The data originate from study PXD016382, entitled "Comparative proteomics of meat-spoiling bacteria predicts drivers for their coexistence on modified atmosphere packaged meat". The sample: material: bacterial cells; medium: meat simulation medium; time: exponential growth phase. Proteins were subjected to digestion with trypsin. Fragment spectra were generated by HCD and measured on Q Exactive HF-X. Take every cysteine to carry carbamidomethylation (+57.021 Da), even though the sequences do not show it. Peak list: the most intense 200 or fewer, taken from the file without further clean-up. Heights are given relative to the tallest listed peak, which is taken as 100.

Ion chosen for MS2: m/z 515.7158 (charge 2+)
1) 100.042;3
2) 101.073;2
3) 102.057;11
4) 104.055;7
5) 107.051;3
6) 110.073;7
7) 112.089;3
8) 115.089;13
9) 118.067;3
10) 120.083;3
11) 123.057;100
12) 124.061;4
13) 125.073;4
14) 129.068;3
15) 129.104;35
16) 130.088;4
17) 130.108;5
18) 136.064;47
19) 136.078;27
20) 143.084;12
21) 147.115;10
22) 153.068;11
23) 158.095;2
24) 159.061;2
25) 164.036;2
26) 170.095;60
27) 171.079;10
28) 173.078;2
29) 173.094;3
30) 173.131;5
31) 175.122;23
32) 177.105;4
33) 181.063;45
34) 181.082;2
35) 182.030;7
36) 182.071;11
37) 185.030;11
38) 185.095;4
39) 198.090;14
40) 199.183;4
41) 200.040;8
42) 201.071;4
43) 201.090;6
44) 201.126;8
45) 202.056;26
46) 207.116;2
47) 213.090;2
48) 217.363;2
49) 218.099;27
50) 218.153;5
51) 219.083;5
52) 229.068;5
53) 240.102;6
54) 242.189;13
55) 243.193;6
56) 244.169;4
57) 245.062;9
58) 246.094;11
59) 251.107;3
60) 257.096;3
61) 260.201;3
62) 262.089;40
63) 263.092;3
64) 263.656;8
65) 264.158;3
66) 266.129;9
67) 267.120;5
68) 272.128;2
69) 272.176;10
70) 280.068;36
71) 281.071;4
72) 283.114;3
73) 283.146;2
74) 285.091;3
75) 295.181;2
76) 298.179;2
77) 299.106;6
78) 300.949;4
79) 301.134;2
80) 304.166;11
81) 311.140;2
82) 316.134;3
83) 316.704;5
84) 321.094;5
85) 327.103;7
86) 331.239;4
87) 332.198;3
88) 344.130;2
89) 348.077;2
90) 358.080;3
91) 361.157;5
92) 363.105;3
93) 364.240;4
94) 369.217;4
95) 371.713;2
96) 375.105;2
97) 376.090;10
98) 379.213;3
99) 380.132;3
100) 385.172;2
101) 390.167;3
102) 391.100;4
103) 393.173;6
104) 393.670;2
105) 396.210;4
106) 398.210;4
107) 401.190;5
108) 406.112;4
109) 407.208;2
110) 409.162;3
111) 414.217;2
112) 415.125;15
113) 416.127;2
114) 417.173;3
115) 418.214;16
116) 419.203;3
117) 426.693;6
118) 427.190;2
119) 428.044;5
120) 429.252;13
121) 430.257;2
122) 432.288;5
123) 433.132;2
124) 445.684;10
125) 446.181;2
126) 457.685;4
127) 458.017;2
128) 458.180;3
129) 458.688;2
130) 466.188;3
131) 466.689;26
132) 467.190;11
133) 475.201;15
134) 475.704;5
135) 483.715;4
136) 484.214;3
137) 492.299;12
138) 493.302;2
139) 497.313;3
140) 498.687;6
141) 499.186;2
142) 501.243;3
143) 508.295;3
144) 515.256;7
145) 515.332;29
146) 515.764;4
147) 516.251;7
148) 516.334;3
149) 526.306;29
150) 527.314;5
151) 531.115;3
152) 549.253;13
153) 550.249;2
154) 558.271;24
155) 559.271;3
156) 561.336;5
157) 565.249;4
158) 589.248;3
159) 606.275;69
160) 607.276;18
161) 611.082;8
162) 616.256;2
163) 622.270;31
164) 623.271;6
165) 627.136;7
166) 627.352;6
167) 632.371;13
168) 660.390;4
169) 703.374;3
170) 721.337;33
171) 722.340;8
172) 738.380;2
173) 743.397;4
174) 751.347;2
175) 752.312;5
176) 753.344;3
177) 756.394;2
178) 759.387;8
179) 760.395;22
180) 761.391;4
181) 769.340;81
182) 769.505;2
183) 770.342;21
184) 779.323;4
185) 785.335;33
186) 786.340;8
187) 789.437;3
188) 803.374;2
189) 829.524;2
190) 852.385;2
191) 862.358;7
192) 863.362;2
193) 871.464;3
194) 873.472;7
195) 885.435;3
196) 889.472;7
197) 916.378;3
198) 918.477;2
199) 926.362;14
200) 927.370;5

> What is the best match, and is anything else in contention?
NM(ox)YGMNER
Estimated confidence: 0.99

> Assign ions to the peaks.
immonium E at 102.057, immonium M at 104.055, immonium R-NH3 at 112.089, immonium Y at 136.078, y1-NH3 at 158.095, y1 at 175.122, b2-CH4SO at 198.090, b2-NH3 at 245.062, b2 at 262.089, b2 isotope at 263.092, y2 at 304.166, b3-CH4SO at 361.157, y6++ at 385.172, y3 at 418.214, p-CH4SO++ at 483.715, p-CH4SO++ isotope at 484.214, y4 at 549.253, y5-NH3 at 589.248, y5 at 606.275, y5 isotope at 607.276, y6-NH3 at 752.312, y6 at 769.340, y6 isotope at 770.342, y7 at 916.378

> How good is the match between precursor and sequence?
We calculate m/z 515.7077, so the error is +15.8 ppm.

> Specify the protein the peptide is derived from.
Small ribosomal subunit protein uS4 (rpsD, A0AAW8R8L7, Carnobacterium divergens), residues 59 to 66; the same sequence is also encoded elsewhere (other genes: 1).

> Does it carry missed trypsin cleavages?
Missed sites: 0.

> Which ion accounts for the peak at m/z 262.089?
m/z 262.089 is labelled b2, which refers to the first 2 residues (NM), charge 1+.